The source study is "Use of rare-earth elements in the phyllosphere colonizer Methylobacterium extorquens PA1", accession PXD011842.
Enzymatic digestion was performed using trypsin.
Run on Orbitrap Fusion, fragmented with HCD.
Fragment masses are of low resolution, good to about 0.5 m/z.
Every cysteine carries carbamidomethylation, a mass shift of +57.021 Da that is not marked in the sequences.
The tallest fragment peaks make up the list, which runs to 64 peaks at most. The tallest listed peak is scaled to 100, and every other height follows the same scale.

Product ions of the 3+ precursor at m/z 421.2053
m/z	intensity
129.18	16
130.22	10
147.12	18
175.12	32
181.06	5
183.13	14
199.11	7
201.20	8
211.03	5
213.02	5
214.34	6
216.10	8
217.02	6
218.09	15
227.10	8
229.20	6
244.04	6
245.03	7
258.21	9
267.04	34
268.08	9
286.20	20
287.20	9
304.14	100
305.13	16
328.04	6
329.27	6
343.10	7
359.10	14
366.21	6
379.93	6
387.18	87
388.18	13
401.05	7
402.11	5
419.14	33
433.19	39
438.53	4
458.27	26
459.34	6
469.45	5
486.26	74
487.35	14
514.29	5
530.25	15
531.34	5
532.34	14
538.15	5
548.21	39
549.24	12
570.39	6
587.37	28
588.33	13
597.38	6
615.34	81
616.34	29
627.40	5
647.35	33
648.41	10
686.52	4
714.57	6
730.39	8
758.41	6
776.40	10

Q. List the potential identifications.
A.
- RTEVEVEDER 99%

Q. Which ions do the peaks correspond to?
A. 129.18 = a1; 175.12 = y1; 258.21 = b2; 286.20 = y2-H2O; 304.14 = y2; 359.10 = a3; 387.18 = b3; 388.18 = b3 13C; 419.14 = y3; 458.27 = a4; 486.26 = b4; 487.35 = b4 13C; 530.25 = y4-H2O; 531.34 = y4-H2O 13C; 548.21 = y4; 549.24 = y4 13C; 615.34 = b5; 616.34 = b5 13C; 647.35 = y5; 648.41 = y5 13C; 776.40 = y6

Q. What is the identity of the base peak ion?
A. The peak at m/z 304.14 is assigned to y2, which represents the last 2 residues (ER), charge 1+.